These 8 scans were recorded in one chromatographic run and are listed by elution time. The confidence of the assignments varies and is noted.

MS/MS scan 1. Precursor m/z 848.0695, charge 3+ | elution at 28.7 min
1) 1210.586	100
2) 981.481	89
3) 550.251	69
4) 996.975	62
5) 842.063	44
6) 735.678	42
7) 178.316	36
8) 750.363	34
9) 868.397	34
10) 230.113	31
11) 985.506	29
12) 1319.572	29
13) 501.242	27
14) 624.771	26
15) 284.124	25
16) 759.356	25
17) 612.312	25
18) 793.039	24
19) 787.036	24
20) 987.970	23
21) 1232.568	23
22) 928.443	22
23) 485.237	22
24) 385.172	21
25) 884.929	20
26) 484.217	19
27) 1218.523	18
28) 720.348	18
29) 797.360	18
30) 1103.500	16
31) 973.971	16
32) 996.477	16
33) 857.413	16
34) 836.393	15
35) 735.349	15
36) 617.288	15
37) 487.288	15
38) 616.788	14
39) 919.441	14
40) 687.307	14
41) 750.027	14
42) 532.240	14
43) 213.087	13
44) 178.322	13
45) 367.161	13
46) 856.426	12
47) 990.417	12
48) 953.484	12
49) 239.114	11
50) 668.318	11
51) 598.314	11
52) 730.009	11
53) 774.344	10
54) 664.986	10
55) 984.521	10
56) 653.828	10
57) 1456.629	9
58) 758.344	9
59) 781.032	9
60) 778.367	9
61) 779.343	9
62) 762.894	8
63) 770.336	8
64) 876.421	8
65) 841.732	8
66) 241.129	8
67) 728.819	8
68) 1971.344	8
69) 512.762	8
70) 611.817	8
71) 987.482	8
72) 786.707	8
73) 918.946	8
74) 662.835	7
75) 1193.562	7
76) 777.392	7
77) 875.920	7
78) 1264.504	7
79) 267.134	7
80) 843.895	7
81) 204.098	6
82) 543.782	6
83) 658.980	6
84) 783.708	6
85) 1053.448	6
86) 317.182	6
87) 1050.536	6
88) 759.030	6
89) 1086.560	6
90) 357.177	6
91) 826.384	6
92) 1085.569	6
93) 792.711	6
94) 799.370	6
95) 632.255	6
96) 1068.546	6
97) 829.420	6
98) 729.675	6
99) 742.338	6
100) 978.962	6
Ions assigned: 267.134 -> y2 +TF, 687.307 -> b6, 758.344 -> b7 +A, 857.413 -> b8 +V, 985.506 -> b9 +K, 1086.560 -> b10 +T, 543.782 -> b10²⁺, 612.312 -> b11²⁺ +H, 662.835 -> b12²⁺ +T, 720.348 -> b13²⁺ +N(deam), 884.929 -> b16²⁺ +ISE, 928.443 -> b17²⁺ +S, 996.975 -> b18²⁺ +H, 532.240 -> y5-NH3, 668.318 -> y6-H2O, 770.336 -> y14-NH3²⁺, 918.946 -> y17-H2O²⁺, 241.129 -> b2-NH3, 1068.546 -> b10-H2O, 653.828 -> b12-H2O²⁺, 875.920 -> b16-H2O²⁺, 876.421 -> b16-NH3²⁺, 919.441 -> b17-H2O²⁺, 987.970 -> b18-H2O²⁺, 829.420 -> a8, 841.732 -> parent-H2O³⁺, 842.063 -> parent-NH3³⁺
Shortlist:
1. TREENGAVKTHTN(deam)ISESHPNATF at M+1: 60%
2. TREENGAVKTHTNISESHPN(deam)ATF at M+1: 30%

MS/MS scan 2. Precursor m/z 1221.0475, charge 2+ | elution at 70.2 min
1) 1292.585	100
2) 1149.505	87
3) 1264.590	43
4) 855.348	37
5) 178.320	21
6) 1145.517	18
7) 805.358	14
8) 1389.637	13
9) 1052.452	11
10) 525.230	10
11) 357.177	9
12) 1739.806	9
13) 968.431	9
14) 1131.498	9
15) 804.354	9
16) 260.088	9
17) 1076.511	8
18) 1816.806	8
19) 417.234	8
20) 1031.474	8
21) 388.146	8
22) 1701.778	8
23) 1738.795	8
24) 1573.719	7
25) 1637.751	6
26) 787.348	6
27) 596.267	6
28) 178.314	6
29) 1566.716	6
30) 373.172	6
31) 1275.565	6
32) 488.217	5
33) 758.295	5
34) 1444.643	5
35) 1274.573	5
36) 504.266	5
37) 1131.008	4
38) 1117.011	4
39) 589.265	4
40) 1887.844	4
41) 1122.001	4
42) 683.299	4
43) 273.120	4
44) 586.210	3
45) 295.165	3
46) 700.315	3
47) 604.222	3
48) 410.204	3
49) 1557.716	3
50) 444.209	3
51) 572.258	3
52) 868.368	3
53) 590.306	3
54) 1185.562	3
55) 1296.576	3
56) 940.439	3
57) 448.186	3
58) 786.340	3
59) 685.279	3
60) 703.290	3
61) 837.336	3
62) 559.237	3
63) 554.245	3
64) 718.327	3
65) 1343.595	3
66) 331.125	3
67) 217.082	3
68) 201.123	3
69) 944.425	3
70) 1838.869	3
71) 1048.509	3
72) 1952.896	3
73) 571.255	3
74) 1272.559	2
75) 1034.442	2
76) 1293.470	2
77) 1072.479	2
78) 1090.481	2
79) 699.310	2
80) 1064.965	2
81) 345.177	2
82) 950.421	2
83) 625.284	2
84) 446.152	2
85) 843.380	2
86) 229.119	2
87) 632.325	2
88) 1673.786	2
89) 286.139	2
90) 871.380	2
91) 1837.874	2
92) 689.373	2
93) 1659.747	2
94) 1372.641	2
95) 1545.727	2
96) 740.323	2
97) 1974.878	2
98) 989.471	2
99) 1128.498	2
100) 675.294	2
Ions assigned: 295.165 -> y2 +LY, 554.245 -> y5 +SGD, 625.284 -> y6 +A, 868.368 -> y8 +QD, 1052.452 -> y10 +PS, 1149.505 -> y11 +P, 1296.576 -> y12 +F, 1566.716 -> y14 +RN, 1637.751 -> y15 +A, 1738.795 -> y16 +T, 1837.874 -> y17 +V, 1952.896 -> y18 +N(deam), 217.082 -> b2 +SE, 604.222 -> b6, 703.290 -> b7 +V, 1031.474 -> b10 +TAR, 1145.517 -> b11 +N, 1292.585 -> b12 +F, 1389.637 -> b13 +P, 1573.719 -> b15 +PS, 1701.778 -> b16 +Q, 1816.806 -> b17 +D, 1887.844 -> b18 +A, 944.425 -> b18²⁺, 1974.878 -> b19 +S, 1034.442 -> y10-H2O, 1131.498 -> y11-H2O, 968.431 -> y18-NH3²⁺, 586.210 -> b6-H2O, 685.279 -> b7-H2O, 1128.498 -> b11-NH3, 1274.573 -> b12-H2O, 1275.565 -> b12-NH3, 1064.965 -> b21-H2O²⁺, 1122.001 -> b22-NH3²⁺, 675.294 -> a7, 1264.590 -> a12, 1545.727 -> a15, 1673.786 -> a16, 201.123 -> int VT, 229.119 -> int DL, 260.088 -> int SGD, 273.120 -> int SGQ, 286.139 -> int GDL, 331.125 -> int SQD, 373.172 -> int SGDL, 388.146 -> int SGQN(deam), 410.204 -> int PPSQ, 444.209 -> int QN(deam)VT, 525.230 -> int PPSQD, 596.267 -> int PPSQDA, 1739.806 -> y16 isotope, 1838.869 -> y17 isotope
Shortlist:
1. SESGQN(deam)VTARNFPPSQDASGDLY: 95%

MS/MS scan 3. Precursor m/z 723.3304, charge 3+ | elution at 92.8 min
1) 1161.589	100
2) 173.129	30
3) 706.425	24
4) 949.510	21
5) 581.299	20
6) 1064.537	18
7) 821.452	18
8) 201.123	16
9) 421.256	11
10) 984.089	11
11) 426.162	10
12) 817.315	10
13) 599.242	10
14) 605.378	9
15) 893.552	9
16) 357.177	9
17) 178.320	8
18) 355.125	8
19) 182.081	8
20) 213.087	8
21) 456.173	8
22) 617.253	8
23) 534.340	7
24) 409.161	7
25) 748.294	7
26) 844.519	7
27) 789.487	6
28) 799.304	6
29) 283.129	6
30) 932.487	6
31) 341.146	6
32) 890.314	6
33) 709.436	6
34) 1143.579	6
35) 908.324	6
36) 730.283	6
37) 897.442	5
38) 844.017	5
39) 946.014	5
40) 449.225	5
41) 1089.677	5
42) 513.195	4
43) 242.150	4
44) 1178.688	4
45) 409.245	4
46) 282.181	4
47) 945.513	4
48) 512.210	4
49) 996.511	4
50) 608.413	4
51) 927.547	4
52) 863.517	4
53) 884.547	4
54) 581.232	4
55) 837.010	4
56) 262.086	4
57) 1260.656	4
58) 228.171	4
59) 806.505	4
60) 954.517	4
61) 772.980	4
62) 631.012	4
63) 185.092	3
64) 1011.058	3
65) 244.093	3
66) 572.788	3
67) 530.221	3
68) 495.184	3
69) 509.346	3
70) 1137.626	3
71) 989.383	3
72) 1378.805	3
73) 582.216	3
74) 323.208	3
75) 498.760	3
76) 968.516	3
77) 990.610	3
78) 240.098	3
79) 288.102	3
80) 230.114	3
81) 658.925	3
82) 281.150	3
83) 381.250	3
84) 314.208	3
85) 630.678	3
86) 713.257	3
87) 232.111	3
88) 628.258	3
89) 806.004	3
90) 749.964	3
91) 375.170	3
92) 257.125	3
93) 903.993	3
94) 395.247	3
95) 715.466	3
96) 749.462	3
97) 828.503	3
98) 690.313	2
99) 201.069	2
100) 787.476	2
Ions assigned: 421.256 -> y3 +RVF, 534.340 -> y4 +I, 605.378 -> y5 +A, 706.425 -> y6 +T, 821.452 -> y7 +D, 949.510 -> y8 +Q, 1064.537 -> y9 +D, 1161.589 -> y10 +P, 581.299 -> y10²⁺, 1260.656 -> y11 +V, 257.125 -> b2 +QQ, 530.221 -> b5 +N(deam)AS, 617.253 -> b6 +S, 748.294 -> b7 +M, 908.324 -> b8 +C(cam), 932.487 -> y8-NH3, 1143.579 -> y10-H2O, 572.788 -> y10-NH3²⁺, 240.098 -> b2-NH3, 355.125 -> b3-NH3, 426.162 -> b4-NH3, 512.210 -> b5-H2O, 513.195 -> b5-NH3, 599.242 -> b6-H2O, 730.283 -> b7-H2O, 890.314 -> b8-H2O, 989.383 -> b9-H2O, 185.092 -> int PD-CO, 213.087 -> int PD, 244.093 -> int QN(deam), 341.146 -> int PDQ, 456.173 -> int PDQD, 628.258 -> int PDQDTA
Shortlist:
1. QQN(deam)ASSMC(cam)VPDQDTAIRVF: 90%
2. QQ(deam)NASSMC(cam)VPDQDTAIRVF: 5%
Same sequence; the site is what is uncertain.

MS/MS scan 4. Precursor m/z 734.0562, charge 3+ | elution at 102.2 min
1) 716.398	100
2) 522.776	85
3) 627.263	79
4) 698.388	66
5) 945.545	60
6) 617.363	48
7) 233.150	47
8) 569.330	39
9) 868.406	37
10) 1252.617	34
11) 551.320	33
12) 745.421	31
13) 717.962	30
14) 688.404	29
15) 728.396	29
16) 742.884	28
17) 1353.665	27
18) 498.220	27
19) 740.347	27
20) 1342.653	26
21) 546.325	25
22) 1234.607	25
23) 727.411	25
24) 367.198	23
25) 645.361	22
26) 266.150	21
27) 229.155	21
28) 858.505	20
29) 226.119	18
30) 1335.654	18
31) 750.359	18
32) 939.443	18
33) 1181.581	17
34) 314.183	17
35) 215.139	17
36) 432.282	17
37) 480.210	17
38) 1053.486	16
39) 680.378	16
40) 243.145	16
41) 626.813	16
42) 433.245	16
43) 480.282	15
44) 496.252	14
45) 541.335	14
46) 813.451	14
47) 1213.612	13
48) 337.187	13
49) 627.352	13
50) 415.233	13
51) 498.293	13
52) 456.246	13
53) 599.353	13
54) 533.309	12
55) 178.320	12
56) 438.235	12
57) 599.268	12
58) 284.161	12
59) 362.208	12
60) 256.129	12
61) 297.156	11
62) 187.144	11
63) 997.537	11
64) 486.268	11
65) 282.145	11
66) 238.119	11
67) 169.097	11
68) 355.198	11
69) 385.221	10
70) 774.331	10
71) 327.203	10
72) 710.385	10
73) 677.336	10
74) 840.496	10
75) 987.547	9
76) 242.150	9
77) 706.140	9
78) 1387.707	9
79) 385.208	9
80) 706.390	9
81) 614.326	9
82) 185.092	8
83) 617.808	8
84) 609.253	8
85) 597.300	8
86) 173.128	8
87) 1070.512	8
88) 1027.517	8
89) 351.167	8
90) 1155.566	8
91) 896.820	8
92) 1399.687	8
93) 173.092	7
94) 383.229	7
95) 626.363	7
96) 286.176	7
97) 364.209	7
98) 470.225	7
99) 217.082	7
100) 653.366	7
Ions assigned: 233.150 -> y2 +TL, 432.282 -> y4 +KA, 546.325 -> y5 +N, 617.363 -> y6 +A, 745.421 -> y7 +Q, 858.505 -> y8 +L, 987.547 -> y9 +E, 1387.707 -> y13, 742.884 -> y14²⁺ +P, 169.097 -> b2 +AP, 256.129 -> b3 +S, 355.198 -> b4 +V, 456.246 -> b5 +T, 569.330 -> b6 +L, 716.398 -> b7 +F, 813.451 -> b8 +P, 997.537 -> b10 +PS, 1213.612 -> b12 +SE, 1342.653 -> b13 +E, 215.139 -> y2-H2O, 286.176 -> y3-H2O, 599.353 -> y6-H2O, 727.411 -> y7-H2O, 728.396 -> y7-NH3, 364.209 -> y7-H2O²⁺, 840.496 -> y8-H2O, 238.119 -> b3-H2O, 337.187 -> b4-H2O, 438.235 -> b5-H2O, 551.320 -> b6-H2O, 698.388 -> b7-H2O, 327.203 -> a4, 541.335 -> a6, 688.404 -> a7, 266.150 -> int PSV-H2O, 282.145 -> int PPS, 284.161 -> int PSV, 314.183 -> int ANK, 362.208 -> int TLF, 385.208 -> int PSVT, 385.221 -> int ANKA, 415.233 -> int NKAT, 498.220 -> int PPSSE, 498.293 -> int PSVTL, 627.263 -> int PPSSEE, 645.361 -> int PSVTLF
Shortlist:
1. APSVTLFPPSSEELQANKATL: 99%

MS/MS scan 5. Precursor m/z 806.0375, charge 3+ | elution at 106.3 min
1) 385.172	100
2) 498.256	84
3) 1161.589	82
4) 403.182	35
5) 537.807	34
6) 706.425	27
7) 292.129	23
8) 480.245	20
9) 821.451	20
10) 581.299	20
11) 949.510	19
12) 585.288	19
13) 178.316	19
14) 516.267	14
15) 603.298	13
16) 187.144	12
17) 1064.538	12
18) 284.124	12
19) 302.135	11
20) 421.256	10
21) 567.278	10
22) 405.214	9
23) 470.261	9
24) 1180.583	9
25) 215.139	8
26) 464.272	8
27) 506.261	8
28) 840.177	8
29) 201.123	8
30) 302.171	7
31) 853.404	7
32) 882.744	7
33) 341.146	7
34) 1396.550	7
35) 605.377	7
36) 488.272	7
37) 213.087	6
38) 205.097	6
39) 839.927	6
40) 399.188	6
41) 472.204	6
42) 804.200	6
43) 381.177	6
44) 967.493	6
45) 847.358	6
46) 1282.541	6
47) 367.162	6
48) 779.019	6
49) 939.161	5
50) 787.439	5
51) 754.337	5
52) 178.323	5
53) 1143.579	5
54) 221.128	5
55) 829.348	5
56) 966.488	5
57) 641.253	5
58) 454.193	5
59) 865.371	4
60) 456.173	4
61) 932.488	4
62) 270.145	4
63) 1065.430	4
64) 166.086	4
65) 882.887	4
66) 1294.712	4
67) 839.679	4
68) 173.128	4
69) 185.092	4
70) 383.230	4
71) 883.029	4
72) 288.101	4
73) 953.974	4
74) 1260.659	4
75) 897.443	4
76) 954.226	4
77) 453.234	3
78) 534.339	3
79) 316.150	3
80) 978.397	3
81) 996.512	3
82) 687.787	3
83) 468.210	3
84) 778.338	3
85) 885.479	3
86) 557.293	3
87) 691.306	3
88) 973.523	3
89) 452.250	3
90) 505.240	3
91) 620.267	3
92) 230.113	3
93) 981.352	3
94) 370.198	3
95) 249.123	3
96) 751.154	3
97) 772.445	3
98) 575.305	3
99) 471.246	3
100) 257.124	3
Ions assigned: 166.086 -> y1 +F, 421.256 -> y3 +RV, 534.339 -> y4 +I, 605.377 -> y5 +A, 706.425 -> y6 +T, 821.451 -> y7 +D, 949.510 -> y8 +Q, 1064.538 -> y9 +D, 1161.589 -> y10 +P, 581.299 -> y10²⁺, 1260.659 -> y11 +V, 249.123 -> b2 +TF, 505.240 -> b4 +QQ, 620.267 -> b5 +N(deam), 691.306 -> b6 +A, 778.338 -> b7 +S, 865.371 -> b8 +S, 932.488 -> y8-NH3, 1143.579 -> y10-H2O, 847.358 -> b8-H2O, 978.397 -> b9-H2O, 221.128 -> a2, 341.146 -> int PDQ, 456.173 -> int PDQD
Shortlist:
1. TFQQN(deam)ASSMC(cam)VPDQDTAIRVF: 90%

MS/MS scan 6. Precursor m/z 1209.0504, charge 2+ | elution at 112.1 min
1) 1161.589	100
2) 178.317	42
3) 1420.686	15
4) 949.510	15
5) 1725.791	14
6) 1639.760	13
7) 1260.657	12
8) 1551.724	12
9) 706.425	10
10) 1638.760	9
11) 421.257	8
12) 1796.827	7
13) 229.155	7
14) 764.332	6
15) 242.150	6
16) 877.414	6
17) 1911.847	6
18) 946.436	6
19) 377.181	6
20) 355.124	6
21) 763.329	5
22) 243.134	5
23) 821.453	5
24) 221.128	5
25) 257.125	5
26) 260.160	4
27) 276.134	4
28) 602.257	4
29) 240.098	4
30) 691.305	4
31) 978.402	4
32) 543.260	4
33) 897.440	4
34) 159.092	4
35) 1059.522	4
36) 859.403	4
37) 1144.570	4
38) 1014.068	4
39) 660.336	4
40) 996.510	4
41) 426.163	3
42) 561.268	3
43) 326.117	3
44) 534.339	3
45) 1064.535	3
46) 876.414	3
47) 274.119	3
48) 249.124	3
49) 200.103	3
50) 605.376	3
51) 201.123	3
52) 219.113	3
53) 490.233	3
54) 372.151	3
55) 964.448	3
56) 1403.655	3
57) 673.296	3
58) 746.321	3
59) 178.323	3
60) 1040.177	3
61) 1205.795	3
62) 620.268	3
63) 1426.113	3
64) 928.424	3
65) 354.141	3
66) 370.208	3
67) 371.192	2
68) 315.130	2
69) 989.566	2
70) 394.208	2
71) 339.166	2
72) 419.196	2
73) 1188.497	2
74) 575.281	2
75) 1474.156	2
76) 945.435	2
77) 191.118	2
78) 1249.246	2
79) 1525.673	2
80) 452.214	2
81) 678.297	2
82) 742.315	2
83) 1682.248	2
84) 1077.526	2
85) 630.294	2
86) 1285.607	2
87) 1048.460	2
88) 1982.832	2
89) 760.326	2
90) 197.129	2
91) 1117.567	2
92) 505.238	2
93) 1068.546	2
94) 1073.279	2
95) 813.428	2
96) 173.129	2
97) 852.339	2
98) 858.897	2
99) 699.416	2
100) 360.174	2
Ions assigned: 421.257 -> y3 +RVF, 534.339 -> y4 +I, 605.376 -> y5 +A, 706.425 -> y6 +T, 821.453 -> y7 +D, 949.510 -> y8 +Q, 1064.535 -> y9 +D, 1161.589 -> y10 +P, 1260.657 -> y11 +V, 1420.686 -> y12 +C(cam), 1551.724 -> y13 +M, 1638.760 -> y14 +S, 1725.791 -> y15 +S, 1796.827 -> y16 +A, 1911.847 -> y17 +N(deam), 249.124 -> b2 +TF, 377.181 -> b3 +Q, 505.238 -> b4 +Q, 620.268 -> b5 +N(deam), 691.305 -> b6 +A, 1144.570 -> y10-NH3, 1403.655 -> y12-NH3, 602.257 -> b5-H2O, 673.296 -> b6-H2O, 760.326 -> b7-H2O, 978.402 -> b9-H2O, 221.128 -> a2, 197.129 -> int VP, 257.125 -> int QQ, 276.134 -> int FQ, 315.130 -> int QN(deam)A, 372.151 -> int QQN(deam), 1639.760 -> y14 isotope
Shortlist:
1. TFQQN(deam)ASSMC(cam)VPDQDTAIRVF at M+1: 90%

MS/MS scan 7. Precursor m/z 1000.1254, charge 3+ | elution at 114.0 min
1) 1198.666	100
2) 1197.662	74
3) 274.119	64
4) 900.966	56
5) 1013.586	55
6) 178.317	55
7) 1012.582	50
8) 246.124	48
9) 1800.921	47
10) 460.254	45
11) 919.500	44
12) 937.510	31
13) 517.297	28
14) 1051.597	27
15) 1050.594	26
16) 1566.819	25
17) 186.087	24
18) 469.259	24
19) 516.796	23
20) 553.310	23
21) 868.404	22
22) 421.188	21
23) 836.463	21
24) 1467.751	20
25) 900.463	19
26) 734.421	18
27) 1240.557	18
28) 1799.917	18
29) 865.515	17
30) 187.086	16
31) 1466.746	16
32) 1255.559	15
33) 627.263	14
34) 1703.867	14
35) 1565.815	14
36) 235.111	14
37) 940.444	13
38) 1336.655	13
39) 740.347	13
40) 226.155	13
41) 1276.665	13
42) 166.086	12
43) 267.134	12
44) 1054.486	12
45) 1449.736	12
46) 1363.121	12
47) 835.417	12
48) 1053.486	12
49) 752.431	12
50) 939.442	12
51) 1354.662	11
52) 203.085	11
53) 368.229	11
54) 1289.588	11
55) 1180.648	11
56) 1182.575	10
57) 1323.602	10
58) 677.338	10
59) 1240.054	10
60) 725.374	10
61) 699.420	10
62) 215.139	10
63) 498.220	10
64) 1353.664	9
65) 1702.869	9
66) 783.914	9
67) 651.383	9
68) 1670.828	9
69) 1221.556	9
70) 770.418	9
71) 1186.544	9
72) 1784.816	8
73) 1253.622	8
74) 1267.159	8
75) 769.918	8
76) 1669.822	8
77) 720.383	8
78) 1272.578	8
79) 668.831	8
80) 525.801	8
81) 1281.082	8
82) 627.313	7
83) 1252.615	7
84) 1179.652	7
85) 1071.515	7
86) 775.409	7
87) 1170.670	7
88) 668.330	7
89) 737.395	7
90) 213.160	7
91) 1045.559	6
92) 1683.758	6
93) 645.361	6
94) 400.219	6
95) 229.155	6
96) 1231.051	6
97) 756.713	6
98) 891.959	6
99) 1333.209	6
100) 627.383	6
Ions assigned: 166.086 -> y1 +F, 267.134 -> y2 +T, 1255.559 -> y10, 1683.758 -> y14, 1784.816 -> y15 +T, 1240.054 -> y21²⁺, 1289.588 -> y22²⁺ +V, 1363.121 -> y23²⁺ +F, 274.119 -> b2 +SW, 421.188 -> b3 +F, 1231.051 -> y21-H2O²⁺, 1281.082 -> y22-NH3²⁺, 1054.486 -> b18-H2O²⁺, 246.124 -> a2, 1240.557 -> y21²⁺ isotope
Shortlist:
1. SWFVDDVEVHTAQTQPREEQFN(deam)STF: 50%
2. SWFVDDVEVHTAQTQPREEQ(deam)FNSTF: 35%
Same sequence; the site is what is uncertain.

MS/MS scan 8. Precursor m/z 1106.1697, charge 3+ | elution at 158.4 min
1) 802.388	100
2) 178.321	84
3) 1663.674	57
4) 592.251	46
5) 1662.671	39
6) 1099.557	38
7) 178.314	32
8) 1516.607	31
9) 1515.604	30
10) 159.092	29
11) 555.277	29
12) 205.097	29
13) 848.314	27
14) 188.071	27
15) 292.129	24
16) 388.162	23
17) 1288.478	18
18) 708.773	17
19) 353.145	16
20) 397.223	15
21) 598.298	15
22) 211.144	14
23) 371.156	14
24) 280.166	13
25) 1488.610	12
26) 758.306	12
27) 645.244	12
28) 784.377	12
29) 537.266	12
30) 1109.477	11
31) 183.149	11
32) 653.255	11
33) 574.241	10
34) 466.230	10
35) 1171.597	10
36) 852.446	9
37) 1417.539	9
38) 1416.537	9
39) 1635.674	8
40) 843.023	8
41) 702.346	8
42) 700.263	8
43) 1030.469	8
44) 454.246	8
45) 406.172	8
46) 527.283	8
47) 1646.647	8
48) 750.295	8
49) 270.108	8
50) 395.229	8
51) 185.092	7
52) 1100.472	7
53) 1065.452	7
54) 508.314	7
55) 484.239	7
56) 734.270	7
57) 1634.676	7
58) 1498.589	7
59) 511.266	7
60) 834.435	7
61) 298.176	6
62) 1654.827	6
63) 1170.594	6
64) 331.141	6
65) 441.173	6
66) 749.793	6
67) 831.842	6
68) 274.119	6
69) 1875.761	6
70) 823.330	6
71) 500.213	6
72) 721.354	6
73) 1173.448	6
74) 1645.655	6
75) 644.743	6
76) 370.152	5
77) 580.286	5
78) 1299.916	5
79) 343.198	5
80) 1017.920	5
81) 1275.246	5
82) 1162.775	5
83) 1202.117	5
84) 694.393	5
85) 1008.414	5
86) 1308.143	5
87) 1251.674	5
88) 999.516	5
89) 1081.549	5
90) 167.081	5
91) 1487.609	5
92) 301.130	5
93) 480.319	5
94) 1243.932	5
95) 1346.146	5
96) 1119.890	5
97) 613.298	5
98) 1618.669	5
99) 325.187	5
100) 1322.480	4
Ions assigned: 205.097 -> y1 +W, 292.129 -> y2 +S, 406.172 -> y4 +GG, 592.251 -> y5 +W, 802.388 -> y7 +PI, 1099.557 -> y10 +PSI, 1170.594 -> y11 +A, 734.270 -> b6, 848.314 -> b7 +N, 1173.448 -> b10 +PNN, 1288.478 -> b11 +D, 644.743 -> b11²⁺, 1416.537 -> b12 +Q, 708.773 -> b12²⁺, 1515.604 -> b13 +V, 758.306 -> b13²⁺, 1662.671 -> b14 +F, 831.842 -> b14²⁺, 274.119 -> y2-H2O, 331.141 -> y3-H2O, 388.162 -> y4-H2O, 574.241 -> y5-H2O, 784.377 -> y7-H2O, 1081.549 -> y10-H2O, 700.263 -> b12-NH3²⁺, 1498.589 -> b13-NH3, 749.793 -> b13-NH3²⁺, 1645.655 -> b14-NH3, 823.330 -> b14-NH3²⁺, 1100.472 -> b20-NH3²⁺, 1487.609 -> a13, 1634.676 -> a14, 167.081 -> int PS-H2O, 183.149 -> int IP-CO, 185.092 -> int PS, 211.144 -> int IP, 270.108 -> int PN(deam)G, 280.166 -> int PSI-H2O, 298.176 -> int PSI, 301.130 -> int WGG, 343.198 -> int GTLA, 371.156 -> int PN(deam)GT, 395.229 -> int PSIP, 397.223 -> int PIW, 441.173 -> int PNND, 454.246 -> int PIWG, 484.239 -> int PN(deam)GTL, 508.314 -> int PSIPI, 511.266 -> int PIWGG, 555.277 -> int PN(deam)GTLA, 598.298 -> int PIWGGS, 694.393 -> int PSIPIW, 159.092 -> imm. W, 645.244 -> b11²⁺ isotope, 750.295 -> b13-NH3²⁺ isotope, 1171.597 -> y11 isotope, 1417.539 -> b12 isotope, 1488.610 -> a13 isotope, 1516.607 -> b13 isotope, 1635.674 -> a14 isotope, 1646.647 -> b14-NH3 isotope, 1663.674 -> b14 isotope
Shortlist:
1. C(cam)GNMDRNPNNDQVFPN(deam)GTLAPSIPIWGGSW at M+1: 90%

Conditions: Material from Homo sapiens was analysed. Conditions of this sample: method: Orbitrap Fusion Lumos, chymotrypsin digest, EThcD. Digestion of the proteins employed chymotrypsin. Fragmentation was done with HCD.